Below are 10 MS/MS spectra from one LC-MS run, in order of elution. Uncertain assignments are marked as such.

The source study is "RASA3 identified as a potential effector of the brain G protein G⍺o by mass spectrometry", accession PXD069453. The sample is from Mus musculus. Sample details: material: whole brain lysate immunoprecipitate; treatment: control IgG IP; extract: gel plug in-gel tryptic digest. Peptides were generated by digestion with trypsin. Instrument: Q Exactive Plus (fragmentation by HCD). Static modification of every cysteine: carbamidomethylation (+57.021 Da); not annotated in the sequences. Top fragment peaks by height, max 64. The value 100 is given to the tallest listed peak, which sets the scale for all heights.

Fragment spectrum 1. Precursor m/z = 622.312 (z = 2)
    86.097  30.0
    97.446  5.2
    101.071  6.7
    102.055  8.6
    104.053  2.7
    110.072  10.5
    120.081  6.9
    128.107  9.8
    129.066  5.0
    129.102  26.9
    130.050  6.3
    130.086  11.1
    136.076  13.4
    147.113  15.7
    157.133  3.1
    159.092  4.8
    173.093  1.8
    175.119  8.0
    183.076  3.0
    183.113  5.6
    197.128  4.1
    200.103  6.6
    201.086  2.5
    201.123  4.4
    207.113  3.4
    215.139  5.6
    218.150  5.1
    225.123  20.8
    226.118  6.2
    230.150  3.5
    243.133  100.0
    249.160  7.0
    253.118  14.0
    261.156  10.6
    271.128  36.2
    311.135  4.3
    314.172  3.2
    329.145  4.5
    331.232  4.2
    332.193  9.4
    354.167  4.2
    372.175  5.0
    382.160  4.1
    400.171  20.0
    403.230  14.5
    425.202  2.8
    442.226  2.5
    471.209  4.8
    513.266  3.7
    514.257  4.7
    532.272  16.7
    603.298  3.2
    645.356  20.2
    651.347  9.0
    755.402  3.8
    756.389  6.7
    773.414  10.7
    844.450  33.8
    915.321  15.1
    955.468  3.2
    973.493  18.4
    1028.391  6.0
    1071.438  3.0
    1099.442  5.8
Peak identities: a(2) at 243.133; b(2) at 271.128; y(8) at 844.450; imm L/I at 86.097; y(1)-H2O at 129.102; y(6) at 645.356; b(3) at 400.171; y(9) at 973.493; y(5) at 532.272; y(1) at 147.113; y(4) at 403.230; b(2)-H2O at 253.118; y(1)-NH3 at 130.086; y(7) at 773.414; y(2) at 261.156; y(3) at 332.193; imm E at 102.055; imm Q at 101.071; y(7)-NH3 at 756.389; internal-AQ at 200.103; a(1) at 130.050; a(3) at 372.175; b(4) at 471.209; y(5)-H2O at 514.257; internal-EAQ at 329.145; internal-EAQ-H2O at 311.135; b(3)-H2O at 382.160; y(7)-H2O at 755.402; internal-LEA at 314.172; internal-EA-H2O at 183.076; internal-LEAQ at 442.226; internal-EA at 201.086; internal-EA-CO at 173.093
Proposed sequence: (+42.01)-DLEAQIEAANK (fair, 70%)
Neutral mass: 1242.609 Da

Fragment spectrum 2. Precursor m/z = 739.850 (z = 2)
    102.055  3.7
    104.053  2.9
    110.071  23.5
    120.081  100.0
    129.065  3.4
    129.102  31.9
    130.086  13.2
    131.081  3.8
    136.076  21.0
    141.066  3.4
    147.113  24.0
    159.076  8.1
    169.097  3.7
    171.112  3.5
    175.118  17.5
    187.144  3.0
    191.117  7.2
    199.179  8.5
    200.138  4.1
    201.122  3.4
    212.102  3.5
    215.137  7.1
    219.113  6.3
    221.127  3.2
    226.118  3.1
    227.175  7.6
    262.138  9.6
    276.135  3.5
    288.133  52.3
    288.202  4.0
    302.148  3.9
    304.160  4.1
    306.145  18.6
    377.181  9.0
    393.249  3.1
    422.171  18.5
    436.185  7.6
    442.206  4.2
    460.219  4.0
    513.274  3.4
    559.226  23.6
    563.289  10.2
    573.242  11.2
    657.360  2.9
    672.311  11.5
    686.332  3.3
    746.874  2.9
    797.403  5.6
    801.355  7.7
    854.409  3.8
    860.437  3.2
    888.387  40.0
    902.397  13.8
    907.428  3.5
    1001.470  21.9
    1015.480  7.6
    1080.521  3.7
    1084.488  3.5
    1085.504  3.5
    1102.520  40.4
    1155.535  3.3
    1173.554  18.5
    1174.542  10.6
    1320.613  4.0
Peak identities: no assignments
Proposed sequence: unknown
Neutral mass: 1477.685 Da

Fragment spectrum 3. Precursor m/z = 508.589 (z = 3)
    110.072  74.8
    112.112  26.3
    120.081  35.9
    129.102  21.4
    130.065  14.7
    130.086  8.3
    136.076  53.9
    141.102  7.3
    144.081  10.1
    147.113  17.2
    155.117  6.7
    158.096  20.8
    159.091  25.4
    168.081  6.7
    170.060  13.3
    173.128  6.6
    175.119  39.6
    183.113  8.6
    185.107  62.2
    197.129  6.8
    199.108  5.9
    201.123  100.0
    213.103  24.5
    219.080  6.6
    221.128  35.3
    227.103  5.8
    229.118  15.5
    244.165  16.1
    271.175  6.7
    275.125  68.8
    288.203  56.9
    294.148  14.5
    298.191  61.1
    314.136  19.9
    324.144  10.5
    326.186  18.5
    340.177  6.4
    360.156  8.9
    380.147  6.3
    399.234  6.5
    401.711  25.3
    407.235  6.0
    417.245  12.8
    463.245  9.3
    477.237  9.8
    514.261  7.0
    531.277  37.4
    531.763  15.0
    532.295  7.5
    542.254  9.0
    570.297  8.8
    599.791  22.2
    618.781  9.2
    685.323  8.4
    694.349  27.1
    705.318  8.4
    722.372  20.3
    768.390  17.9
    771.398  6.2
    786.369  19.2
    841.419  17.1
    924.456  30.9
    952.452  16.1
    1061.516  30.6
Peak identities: imm H at 110.072; y(2) at 288.203; imm Y at 136.076; y(1) at 175.119; imm F at 120.081; y(7) at 924.456; y(8) at 1061.516; y(5) at 694.349; imm W at 159.091; y(6) at 841.419; y(3) at 417.245; b(9)++ at 618.781; y(4)-NH3 at 514.261; y(2)-NH3 at 271.175; y(3)-H2O at 399.234
Proposed sequence: IWYHT(-18.01)FYNELR (good, 90%)
Modified residues: dehydration on T5; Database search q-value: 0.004; Species: Mus musculus; Neutral mass: 1522.745 Da

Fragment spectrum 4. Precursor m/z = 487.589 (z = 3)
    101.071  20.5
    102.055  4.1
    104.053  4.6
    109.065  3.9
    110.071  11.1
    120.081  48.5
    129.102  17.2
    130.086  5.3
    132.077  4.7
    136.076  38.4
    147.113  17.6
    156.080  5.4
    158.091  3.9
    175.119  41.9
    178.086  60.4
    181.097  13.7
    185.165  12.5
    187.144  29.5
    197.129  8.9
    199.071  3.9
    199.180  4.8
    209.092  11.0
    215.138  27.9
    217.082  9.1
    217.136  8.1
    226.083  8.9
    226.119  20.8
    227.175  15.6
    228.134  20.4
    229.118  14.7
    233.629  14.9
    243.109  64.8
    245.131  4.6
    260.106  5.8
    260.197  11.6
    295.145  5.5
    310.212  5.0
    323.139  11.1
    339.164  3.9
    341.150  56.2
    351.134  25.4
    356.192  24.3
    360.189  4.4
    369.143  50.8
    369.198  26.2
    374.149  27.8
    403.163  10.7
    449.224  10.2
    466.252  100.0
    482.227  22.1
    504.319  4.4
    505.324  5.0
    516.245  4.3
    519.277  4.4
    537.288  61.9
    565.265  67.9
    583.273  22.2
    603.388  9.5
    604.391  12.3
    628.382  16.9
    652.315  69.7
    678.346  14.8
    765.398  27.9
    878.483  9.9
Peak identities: y(4) at 466.252; y(6) at 652.315; b(4)-H2O at 565.265; y(5) at 537.288; a(1) at 178.086; a(2) at 341.150; b(2) at 369.143; y(1) at 175.119; imm Y at 136.076; internal-IT-CO at 187.144; y(7) at 765.398; internal-IT at 215.138; y(3) at 369.198; b(2)-H2O at 351.134; b(4) at 583.273; b(3) at 482.227; internal-APG at 226.119; internal-II at 227.175; y(4)++ at 233.629; b(5)-H2O at 678.346; internal-ID at 229.118; imm H at 110.071; y(4)-NH3 at 449.224; y(8) at 878.483; internal-IT-H2O at 197.129; internal-II-CO at 199.180; y(1)-NH3 at 158.091
Proposed sequence: (+42.01)-YYITIIDAPGHR (good, 90%)
Modified residues: acetylation on the N-terminus; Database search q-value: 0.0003; Species: Mus musculus; Neutral mass: 1459.745 Da

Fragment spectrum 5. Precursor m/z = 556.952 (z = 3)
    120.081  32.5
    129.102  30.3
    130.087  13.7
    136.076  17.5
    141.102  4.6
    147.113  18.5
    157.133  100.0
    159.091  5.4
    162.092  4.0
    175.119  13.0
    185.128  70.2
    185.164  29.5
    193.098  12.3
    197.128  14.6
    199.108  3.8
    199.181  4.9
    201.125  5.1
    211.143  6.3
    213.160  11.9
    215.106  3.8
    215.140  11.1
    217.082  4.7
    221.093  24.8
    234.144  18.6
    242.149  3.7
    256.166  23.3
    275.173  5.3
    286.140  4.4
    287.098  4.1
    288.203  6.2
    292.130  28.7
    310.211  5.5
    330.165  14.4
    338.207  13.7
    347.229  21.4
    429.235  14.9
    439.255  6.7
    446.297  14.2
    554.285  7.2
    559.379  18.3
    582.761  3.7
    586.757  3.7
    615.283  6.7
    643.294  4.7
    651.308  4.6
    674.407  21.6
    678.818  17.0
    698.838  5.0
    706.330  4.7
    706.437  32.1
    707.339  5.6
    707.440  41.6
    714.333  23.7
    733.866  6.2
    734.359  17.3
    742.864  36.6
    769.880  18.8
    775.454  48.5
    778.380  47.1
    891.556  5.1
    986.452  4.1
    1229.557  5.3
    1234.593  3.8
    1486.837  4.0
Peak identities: a(2) at 157.133; b(2) at 185.128; y(13)++ at 778.380; y(12)++ at 742.864; imm F at 120.081; y(1)-H2O at 129.102; internal-LV-CO at 185.164; b(3) at 256.166; y(13)-NH3++ at 769.880; y(1) at 147.113; y(12)-NH3++ at 734.359; y(1)-NH3 at 130.087; internal-LV at 213.160; y(9)++ at 615.283; y(12)-H2O++ at 733.866; y(11)++ at 707.339; imm W at 159.091; y(2) at 275.173; y(9) at 1229.557; y(11)-NH3++ at 698.838
Proposed sequence: LAALADQWQFLVQK, carrying a calcium ion in place of two protons (+37.947 Da) at an undetermined site (tentative, 40%)
Neutral mass: 1667.834 Da

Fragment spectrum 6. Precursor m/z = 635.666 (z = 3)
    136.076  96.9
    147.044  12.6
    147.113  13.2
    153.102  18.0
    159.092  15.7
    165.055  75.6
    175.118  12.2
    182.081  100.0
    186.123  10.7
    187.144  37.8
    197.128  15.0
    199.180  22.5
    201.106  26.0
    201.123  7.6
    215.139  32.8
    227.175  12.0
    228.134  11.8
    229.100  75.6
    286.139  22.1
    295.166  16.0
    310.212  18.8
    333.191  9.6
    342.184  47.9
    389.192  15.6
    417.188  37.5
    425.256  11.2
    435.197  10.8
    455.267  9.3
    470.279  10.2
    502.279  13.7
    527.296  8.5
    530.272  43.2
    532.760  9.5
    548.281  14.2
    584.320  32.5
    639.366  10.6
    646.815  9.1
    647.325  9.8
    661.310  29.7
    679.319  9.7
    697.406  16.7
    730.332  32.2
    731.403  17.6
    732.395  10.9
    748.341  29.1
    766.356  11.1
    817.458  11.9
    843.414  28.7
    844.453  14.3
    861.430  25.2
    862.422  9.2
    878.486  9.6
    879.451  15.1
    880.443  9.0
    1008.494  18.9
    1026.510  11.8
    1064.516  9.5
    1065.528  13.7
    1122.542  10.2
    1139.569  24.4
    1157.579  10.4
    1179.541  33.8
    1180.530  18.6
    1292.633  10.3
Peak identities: y(9) at 1179.541; b(3) at 286.139; imm W at 159.092; y(1) at 147.113; y(10) at 1292.633; y(2) at 333.191; y(8)++ at 532.760; y(8) at 1064.516; y(10)++ at 646.815
Proposed sequence: GDILTLLN(+0.98)STNKDWWK (tentative, 60%)
Neutral mass: 1903.976 Da

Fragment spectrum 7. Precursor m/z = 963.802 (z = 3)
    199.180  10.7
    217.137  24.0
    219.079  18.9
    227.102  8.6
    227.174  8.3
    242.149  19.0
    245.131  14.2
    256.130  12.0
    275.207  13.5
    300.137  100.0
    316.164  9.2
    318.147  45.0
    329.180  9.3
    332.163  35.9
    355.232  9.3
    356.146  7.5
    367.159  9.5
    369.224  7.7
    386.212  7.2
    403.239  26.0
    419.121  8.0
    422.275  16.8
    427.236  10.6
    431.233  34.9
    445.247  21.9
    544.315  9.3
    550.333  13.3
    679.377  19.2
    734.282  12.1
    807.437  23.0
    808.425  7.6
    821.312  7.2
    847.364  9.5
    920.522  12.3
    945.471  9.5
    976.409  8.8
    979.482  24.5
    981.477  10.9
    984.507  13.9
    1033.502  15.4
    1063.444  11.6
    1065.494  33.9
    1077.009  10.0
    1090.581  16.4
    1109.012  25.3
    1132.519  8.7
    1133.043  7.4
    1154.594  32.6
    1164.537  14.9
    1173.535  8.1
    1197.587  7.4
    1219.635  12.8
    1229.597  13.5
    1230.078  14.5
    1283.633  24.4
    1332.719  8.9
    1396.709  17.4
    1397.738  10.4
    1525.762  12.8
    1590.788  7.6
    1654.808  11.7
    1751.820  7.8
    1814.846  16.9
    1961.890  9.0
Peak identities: b(3)-H2O at 300.137; b(3) at 318.147; internal-SMI at 332.163; b(4) at 431.233; y(17)++ at 1065.494; y(9) at 1154.594; a(4) at 403.239; y(18)++ at 1109.012; y(10) at 1283.633; internal-MI-CO at 217.137; y(6) at 807.437; internal-SMIL at 445.247; y(5) at 679.377; internal-LQ at 242.149; internal-SM at 219.079; y(11) at 1396.709; y(14) at 1814.846; y(3) at 422.275; y(9)-CH4SO at 1090.581; y(17)-CH4SO++ at 1033.502; y(19)-NH3++ at 1164.537; internal-MI at 245.131; y(20)++ at 1229.597; y(2) at 275.207; y(4) at 550.333; y(12) at 1525.762; y(10)-CH4SO at 1219.635; y(7) at 920.522; internal-PAFCEE at 734.282; internal-SPA at 256.130; y(13) at 1654.808; internal-IL-CO at 199.180; y(18)-CH4SO++ at 1077.009; internal-ILQ at 355.232; b(5) at 544.315; internal-LQS at 329.180; internal-PAF at 316.164; y(15) at 1961.890; y(11)-CH4SO at 1332.719; internal-IL at 227.174; internal-CEE at 419.121; y(20)-CH4SO++ at 1197.587
Proposed sequence: VSMILQSPAFCEELESM(+15.99)IQEQFKK with an M+1 precursor (fair, 80%); VSMILQ(+0.98)SPAFCEELESM(+15.99)IQEQFKK (speculative, 15%)
The 1 Da shift has two readings: isotope or deamidation.
Species: Mus musculus; Neutral mass: 2888.384 Da (M+1 peak)

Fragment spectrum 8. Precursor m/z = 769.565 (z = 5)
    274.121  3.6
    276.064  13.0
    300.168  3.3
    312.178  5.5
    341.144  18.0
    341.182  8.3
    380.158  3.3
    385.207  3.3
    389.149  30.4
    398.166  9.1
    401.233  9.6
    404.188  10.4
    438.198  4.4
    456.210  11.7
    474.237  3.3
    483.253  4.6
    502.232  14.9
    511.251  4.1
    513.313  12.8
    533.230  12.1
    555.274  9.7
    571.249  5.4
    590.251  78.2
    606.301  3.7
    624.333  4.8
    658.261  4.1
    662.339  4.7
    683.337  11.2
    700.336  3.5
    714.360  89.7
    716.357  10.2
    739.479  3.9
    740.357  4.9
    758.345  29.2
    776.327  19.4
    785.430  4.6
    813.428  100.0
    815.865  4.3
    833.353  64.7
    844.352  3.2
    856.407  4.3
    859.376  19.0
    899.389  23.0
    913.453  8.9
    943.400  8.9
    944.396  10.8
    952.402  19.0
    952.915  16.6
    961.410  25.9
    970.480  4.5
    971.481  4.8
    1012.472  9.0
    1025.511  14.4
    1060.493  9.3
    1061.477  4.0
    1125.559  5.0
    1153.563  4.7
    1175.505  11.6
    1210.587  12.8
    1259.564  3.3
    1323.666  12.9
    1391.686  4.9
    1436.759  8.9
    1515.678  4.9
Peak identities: b(7) at 813.428; b(6) at 714.360; y(5) at 590.251; y(7) at 833.353; internal-LCD at 389.149; y(13)++ at 758.345; y(8) at 961.410; y(6) at 776.327; y(15)++ at 859.376; internal-PDQ at 341.144; internal-LLCD at 502.232; b(9) at 1025.511; internal-CD at 276.064; b(12) at 1323.666; b(11) at 1210.587; y(4) at 533.230; internal-DPDK at 456.210; y(10) at 1175.505; internal-PDKDVQ at 683.337; y(8)-H2O isotope at 944.396; y(3) at 404.188; internal-PDKDV at 555.274; b(3) at 401.233; internal-PDQG at 398.166; y(8)-H2O at 943.400; b(13) at 1436.759; internal-PDK at 341.182; y(13) at 1515.678; internal-PDQGLL at 624.333; b(12)++ at 662.339; b(10) at 1153.563; a(7) at 785.430; b(15)++ at 856.407; internal-PDQGL at 511.251; internal-LC at 274.121; y(6)-NH3++ at 380.158; y(21)++ at 1259.564; b(5)++ at 300.168
Proposed sequence: IMRPTDVPDQGLLCDLLWSDPDKDVQGWGENDR with an M+3 precursor (firm, 99%)
Modified residues: only the fixed ones; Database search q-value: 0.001; Species: Mus musculus; Neutral mass: 3842.789 Da (M+3 peak)

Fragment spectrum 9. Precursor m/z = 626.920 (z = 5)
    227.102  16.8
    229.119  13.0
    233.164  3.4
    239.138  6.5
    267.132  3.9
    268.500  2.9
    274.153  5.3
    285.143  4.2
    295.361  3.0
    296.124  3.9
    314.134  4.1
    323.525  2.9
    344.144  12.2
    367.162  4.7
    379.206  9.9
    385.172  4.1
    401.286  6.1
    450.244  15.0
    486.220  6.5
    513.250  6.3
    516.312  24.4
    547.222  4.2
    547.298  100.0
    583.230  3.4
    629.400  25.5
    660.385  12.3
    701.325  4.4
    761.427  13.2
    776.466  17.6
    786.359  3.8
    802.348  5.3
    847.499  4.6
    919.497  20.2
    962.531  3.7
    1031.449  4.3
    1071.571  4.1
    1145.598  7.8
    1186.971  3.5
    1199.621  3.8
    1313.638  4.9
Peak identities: y(5) at 547.298; y(9) at 919.497; internal-PE at 227.102; y(4) at 450.244; y(7) at 761.427; internal-LD at 229.119; y(6) at 660.385; internal-LDD at 344.144; y(3) at 379.206; y(11) at 1145.598; internal-PESAT at 486.220; y(5)++ at 274.153; b(11) at 1313.638; b(6) at 701.325; internal-PESA at 385.172; internal-PES at 314.134; internal-PES-H2O at 296.124; b(10) at 1199.621
Proposed sequence: LSEEELKQLENVLDDLDPESATLPAGFR with an M+2 precursor (good, 90%)
Modified residues: none; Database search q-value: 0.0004; Species: Mus musculus; Neutral mass: 3129.564 Da (M+2 peak)

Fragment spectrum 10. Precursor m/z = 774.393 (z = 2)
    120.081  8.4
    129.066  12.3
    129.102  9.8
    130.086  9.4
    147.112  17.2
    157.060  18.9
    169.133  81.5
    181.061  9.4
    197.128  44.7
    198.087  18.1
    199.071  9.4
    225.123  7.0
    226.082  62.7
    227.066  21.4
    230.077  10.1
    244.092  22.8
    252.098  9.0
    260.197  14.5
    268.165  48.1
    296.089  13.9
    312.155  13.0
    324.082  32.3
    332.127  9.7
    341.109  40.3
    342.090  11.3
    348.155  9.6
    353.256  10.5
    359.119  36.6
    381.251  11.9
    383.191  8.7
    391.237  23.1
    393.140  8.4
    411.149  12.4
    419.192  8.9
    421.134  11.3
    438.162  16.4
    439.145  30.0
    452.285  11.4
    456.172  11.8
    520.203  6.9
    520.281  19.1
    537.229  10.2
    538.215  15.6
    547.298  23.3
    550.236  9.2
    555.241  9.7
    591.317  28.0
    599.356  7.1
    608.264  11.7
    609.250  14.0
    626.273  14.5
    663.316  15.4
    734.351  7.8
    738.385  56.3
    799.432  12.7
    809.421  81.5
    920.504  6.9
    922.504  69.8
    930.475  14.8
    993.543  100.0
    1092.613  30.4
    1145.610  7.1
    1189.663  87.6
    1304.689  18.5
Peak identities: y(9) at 993.543; y(11) at 1189.663; internal-PV-CO at 169.133; y(7) at 809.421; y(8) at 922.504; b(2)-H2O at 226.082; y(6) at 738.385; internal-PVA at 268.165; internal-PV at 197.128; b(3)-H2O at 341.109; b(3) at 359.119; y(10) at 1092.613; b(4)-NH3 at 439.145; y(5) at 591.317; y(3) at 391.237; b(2) at 244.092; b(2)-NH3 at 227.066; y(4) at 520.281; y(12) at 1304.689; y(1) at 147.112; b(4)-H2O at 438.162; b(5)-NH3 at 538.215; y(2) at 260.197; b(6) at 626.273; b(6)-NH3 at 609.250; internal-DPV at 312.155; internal-PVAL at 381.251; b(4) at 456.172; b(6)-H2O at 608.264; internal-PVALA at 452.285; b(3)-NH3 at 342.090; b(5)-H2O at 537.229; internal-ND at 230.077; y(1)-H2O at 129.102; b(5) at 555.241; internal-AEM at 332.127; internal-FAE at 348.155; y(1)-NH3 at 130.086; internal-AFAE at 419.192; internal-DPVA at 383.191; imm F at 120.081; internal-PVALAF at 599.356
Proposed sequence: (+42.01)-SNDPVALAFAEMLK (speculative, 25%)
Neutral mass: 1546.771 Da